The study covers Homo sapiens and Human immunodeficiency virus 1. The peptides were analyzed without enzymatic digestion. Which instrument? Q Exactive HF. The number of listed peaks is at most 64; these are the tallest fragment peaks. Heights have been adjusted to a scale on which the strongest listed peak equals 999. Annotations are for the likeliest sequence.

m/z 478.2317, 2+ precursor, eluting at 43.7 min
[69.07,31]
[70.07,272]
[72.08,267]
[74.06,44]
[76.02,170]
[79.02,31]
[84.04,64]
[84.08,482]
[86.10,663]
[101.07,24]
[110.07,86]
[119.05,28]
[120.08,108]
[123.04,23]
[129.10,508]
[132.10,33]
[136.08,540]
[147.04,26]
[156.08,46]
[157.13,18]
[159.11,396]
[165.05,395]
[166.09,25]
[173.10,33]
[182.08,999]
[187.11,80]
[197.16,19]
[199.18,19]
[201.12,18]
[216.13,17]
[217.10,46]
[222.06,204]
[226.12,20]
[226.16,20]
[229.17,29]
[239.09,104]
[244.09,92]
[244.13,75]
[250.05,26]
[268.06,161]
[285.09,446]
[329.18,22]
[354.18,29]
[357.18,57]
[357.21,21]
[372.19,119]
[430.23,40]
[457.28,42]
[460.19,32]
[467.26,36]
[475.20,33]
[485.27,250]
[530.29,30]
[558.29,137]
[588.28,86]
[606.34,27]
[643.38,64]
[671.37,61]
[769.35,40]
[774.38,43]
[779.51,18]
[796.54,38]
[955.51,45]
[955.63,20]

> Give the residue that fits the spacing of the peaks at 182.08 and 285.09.
The gap equals 103.01 and corresponds to cysteine (C), which has a residue mass of 103.01.

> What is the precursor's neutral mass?
Result 954.449 Da; calc: (m/z − 1.00728) × 2.

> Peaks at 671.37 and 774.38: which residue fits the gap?
The observed gap, 103.01, agrees with the residue mass of cysteine (C), 103.01.

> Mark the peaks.
182.08 y1 +Y | 285.09 y2 +C | 769.35 y7 | 187.11 b2 +SV | 430.23 b4 +KD | 244.13 b5²⁺ +G | 558.29 b6 +A | 671.37 b7 +I | 774.38 b8 +C | 159.11 a2 | 530.29 a6 | 643.38 a7 | 217.10 int(IC) | 244.09 int(DGA) | 357.18 int(DGAI) | 372.19 int(KDGA) | 72.08 Imm-V | 84.08 Imm-K-NH3 | 86.10 Imm-L/I | 136.08 Imm-Y

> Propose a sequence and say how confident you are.
  SVKDGAICY - high